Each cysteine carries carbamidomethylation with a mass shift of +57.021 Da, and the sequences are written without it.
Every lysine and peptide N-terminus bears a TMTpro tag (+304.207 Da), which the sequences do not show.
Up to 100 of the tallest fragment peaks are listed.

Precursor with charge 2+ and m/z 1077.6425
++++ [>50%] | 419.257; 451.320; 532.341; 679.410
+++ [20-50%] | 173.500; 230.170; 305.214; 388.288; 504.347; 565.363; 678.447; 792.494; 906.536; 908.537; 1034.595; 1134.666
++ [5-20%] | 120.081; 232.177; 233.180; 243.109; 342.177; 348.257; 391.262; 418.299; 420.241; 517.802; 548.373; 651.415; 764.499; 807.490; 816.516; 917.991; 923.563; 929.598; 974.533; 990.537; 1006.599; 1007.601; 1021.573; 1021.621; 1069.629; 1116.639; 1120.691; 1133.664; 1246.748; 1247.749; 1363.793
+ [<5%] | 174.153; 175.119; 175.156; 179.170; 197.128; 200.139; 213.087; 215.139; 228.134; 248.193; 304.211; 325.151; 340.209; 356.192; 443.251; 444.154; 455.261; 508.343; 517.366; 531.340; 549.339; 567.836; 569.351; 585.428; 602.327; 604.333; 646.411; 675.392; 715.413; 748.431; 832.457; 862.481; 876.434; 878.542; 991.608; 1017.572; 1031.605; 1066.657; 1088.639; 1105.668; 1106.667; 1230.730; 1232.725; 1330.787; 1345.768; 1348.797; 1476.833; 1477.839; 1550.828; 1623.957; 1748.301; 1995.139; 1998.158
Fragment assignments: 120.081 -> F immonium; 197.128 -> internal-LT-18; 200.139 -> internal-LN-28; 215.139 -> internal-LT; 228.134 -> internal-LN; 243.109 -> internal-NQ; 305.214 -> whole tag; 342.177 -> internal-NQV; 356.192 -> internal-LNQ; 391.262 -> a1; 419.257 -> b1; 443.251 -> internal-VLTE; 451.320 -> y1; 455.261 -> internal-LNQV; 504.347 -> a2; 532.341 -> b2; 565.363 -> y2; 651.415 -> a3; 678.447 -> y3; 679.410 -> b3; 764.499 -> a4; 792.494 -> b4; 807.490 -> y4; 878.542 -> a5; 906.536 -> b5; 908.537 -> y5; 1006.599 -> a6; 1007.601 -> a6 isotope; 1017.572 -> b6-17; 1021.621 -> y6; 1034.595 -> b6; 1105.668 -> a7; 1106.667 -> a7 isotope; 1116.639 -> b7-17; 1120.691 -> y7; 1133.664 -> b7; 1230.730 -> y8-18; 1246.748 -> b8; 1247.749 -> b8 isotope; 1345.768 -> y9-17; 1476.833 -> b10
First choice: NIFLNQVLTEINK (confidence 99%)
Modified residues: only the fixed ones; Precursor mass error: -0.0 ppm; Bond coverage: 12 of 12; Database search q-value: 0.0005; Source protein: Exocyst complex component 4 (Exoc4, Q62824); Residues: 535-547; Organism: Rattus norvegicus; Precursor neutral mass: 2153.270 Da
Likely co-fragmented peptide: LVEGILHAPDAGWGNLVYVVNYPK (3+, m/z 1078.27): 517.366 -> b2; 548.373 -> y2; 646.411 -> b3; 816.516 -> b5; 929.598 -> b6; 1066.657 -> b7; 1477.839 -> b12

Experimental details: Origin (species): Rattus norvegicus. Sample details: material: whole brain. The protease here was trypsin. Instrument used: Orbitrap Fusion. Fragmentation used: HCD.